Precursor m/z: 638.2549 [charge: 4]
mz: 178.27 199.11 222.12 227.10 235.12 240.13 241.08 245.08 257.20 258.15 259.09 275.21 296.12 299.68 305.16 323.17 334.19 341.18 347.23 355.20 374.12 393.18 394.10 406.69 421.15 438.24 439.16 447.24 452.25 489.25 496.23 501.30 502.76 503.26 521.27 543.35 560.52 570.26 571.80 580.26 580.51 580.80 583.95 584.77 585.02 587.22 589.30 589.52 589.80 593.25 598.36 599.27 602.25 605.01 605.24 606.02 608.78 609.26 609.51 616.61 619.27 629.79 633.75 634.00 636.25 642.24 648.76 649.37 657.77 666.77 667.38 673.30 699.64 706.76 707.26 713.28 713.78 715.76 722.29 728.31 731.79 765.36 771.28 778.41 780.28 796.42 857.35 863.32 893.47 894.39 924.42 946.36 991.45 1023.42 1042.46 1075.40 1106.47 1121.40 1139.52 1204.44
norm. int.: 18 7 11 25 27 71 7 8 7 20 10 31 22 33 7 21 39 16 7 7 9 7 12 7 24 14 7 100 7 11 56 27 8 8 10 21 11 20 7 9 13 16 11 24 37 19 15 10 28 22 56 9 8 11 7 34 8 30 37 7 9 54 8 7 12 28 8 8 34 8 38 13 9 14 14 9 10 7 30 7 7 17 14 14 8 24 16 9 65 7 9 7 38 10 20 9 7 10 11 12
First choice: EKT(ph)PS(ph)PKEEDEEPES(ph)PPEKK, high, 99%
Intensity explained: 51% | Precursor neutral mass: 2548.990 Da
Labelled peaks:
y2+ 275.21
y4+ 501.30
y5+ 598.36
y5++ 299.68
y6+ 765.36
y7+ 894.39
y8+ 991.45
y8++ 496.23
y15+++ 616.61
b2+ 258.15
b3+ 439.16
b11++ 715.76
b12++ 780.28
y2-H2O+ 257.20
y6-H3PO4+ 667.38
y6-H3PO4++ 334.19
y7-H3PO4+ 796.42
y8-H3PO4+ 893.47
y8-H3PO4++ 447.24
b2-H2O+ 240.13
b3-H3PO4+ 341.18
b3-H2O+ 421.15
b4-H3PO4+ 438.24
b5-H3PO4+ 605.24
b10-H3PO4++ 602.25
b10-H2O++ 642.24
b11-H3PO4++ 666.77
b11-H2O++ 706.76
b12-H2O++ 771.28
prec-H2O++++ 633.75
prec-NH3++++ 634.00
internal-EP-CO 199.11
internal-EP 227.10
internal-EE-H2O 241.08
internal-ED 245.08
internal-EE 259.09
internal-PKE 355.20
internal-EED 374.12
internal-PES(ph) 394.10
internal-PPEK 452.25
internal-PKEED 599.27
internal-PKEEDE 728.31
b11-H2O++ isotope 707.26

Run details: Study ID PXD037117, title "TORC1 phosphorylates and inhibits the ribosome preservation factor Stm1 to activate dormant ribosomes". The study covers Saccharomyces cerevisiae and Homo sapiens. The study asks how TORC1 controls dormant ribosomes held by the preservation factor Stm1 under rapamycin or nitrogen starvation, and whether TORC1 phosphorylates Stm1 on re-feeding; the mammalian ortholog SERBP1 is also studied. The sample: extract: phosphopeptides (Fe(III)-IMAC enrichment). Mass spectrometer: Orbitrap Fusion Lumos.